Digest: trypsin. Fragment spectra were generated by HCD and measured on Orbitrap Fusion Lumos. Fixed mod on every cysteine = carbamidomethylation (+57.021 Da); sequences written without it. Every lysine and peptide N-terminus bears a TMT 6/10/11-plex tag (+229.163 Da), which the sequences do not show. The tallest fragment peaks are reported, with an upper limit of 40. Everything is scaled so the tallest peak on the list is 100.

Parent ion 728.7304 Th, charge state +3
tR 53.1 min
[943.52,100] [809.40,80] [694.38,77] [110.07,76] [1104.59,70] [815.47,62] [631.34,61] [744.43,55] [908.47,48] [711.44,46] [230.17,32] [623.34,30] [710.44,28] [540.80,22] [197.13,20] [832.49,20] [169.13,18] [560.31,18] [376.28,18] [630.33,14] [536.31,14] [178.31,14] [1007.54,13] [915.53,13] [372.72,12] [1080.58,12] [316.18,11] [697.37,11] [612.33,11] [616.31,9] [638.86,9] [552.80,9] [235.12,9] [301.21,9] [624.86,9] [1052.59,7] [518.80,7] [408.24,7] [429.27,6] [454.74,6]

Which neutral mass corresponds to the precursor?
Mass (neutral) 2183.169 Da, computed as (m/z − 1.00728) × 3.

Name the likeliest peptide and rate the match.
AAGMALAQHPVVN(+0.98)ASCK - 99%

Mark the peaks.
943.52: b8
809.40: y5
694.38: y4
110.07: imm H
1104.59: y8
815.47: b7
631.34: b5
744.43: b6
908.47: y6
230.17: whole tag
623.34: y3
540.80: b9^2
197.13: int(PV)
169.13: int(PV-CO)
560.31: b4
376.28: y1
536.31: y2
1007.54: y7
915.53: a8
1080.58: b9
612.33: y9-H2O^2
638.86: b11^2
552.80: y8^2
235.12: int(HP)
301.21: b1
1052.59: a9
429.27: b3
454.74: y6^2

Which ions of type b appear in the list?
b1, b3, b4, b5, b6, b7, b8, b9 and b11.

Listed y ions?
y1, y2, y3, y4, y5, y6, y7 and y8.